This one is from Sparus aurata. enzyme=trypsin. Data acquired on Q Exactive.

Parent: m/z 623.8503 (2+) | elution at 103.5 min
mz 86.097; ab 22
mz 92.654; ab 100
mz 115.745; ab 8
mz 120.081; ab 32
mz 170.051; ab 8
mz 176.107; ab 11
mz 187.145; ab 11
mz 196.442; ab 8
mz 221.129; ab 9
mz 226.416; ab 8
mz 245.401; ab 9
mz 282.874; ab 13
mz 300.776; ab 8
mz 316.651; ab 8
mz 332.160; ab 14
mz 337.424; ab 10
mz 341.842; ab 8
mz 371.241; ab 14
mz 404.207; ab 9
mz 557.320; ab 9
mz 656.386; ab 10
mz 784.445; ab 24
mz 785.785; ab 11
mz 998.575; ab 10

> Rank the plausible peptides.
FTTLQVWPVR 0.99

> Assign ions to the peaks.
371.24,y(3)
557.32,y(4)
656.39,y(5)
784.45,y(6)
998.58,y(8)
332.16,b(3)-H2O
221.13,a(2)
86.10,immonium L/I
120.08,immonium F